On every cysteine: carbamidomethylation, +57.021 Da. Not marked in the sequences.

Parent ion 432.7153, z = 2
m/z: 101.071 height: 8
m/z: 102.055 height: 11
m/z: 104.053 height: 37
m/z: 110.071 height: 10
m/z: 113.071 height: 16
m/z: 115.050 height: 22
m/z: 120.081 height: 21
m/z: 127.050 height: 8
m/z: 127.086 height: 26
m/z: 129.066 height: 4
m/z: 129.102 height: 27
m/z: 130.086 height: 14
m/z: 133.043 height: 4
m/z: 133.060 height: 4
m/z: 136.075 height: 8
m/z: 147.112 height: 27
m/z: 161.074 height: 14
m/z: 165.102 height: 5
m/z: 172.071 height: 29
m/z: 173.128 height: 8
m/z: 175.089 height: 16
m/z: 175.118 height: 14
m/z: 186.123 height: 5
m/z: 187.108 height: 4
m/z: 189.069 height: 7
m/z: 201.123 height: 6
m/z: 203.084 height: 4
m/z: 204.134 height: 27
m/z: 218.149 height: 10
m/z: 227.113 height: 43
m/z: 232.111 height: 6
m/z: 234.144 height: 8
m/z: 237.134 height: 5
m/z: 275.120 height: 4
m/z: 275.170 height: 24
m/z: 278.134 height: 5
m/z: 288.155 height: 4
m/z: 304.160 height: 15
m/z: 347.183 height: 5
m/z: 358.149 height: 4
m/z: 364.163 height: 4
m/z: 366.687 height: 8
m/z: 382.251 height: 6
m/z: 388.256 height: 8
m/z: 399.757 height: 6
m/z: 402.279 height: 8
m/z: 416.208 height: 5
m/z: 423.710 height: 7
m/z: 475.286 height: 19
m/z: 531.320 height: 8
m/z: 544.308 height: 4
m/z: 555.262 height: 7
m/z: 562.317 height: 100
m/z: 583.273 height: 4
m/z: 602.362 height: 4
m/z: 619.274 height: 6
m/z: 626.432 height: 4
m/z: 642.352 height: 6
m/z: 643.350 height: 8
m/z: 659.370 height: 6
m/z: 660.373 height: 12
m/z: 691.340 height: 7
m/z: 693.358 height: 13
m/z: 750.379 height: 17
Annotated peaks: {"y(1)": 147.112, "y(2)": 204.134, "y(3)": 275.170, "y(4)": 388.256, "y(5)": 475.286, "y(6)": 562.317, "y(7)": 693.358, "y(7) 2+": 347.183, "y(8)": 750.379, "b(2)": 115.050, "b(3)": 172.071, "y(1)-H2O": 129.102, "y(1)-NH3": 130.086, "y(2)-H2O": 186.123, "y(2)-NH3": 187.108, "y(6)-H2O": 544.308, "y(8)-H2O 2+": 366.687, "parent-H2O 2+": 423.710, "internal-AG-CO": 101.071, "internal-AG": 129.066, "internal-GM-CO": 161.074, "internal-SL-CO": 173.128, "internal-GM": 189.069, "internal-SL": 201.123, "internal-SSL": 288.155, "imm(M)": 104.053}
Best hit: GGGMSSLAGK
Probability: 0.99
PTMs: none
Theoretical neutral mass: 863.4171 Da
Error: -1.2 ppm
Matched intensity: 56%
Backbone bonds with an ion: 8 of 9
Order not shown by the fragments: none

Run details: Organism: Homo sapiens. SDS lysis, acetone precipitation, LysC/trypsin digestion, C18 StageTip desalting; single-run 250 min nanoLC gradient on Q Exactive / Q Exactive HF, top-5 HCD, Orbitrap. Peptides were produced with trypsin as the protease. Fragmentation technique: HCD.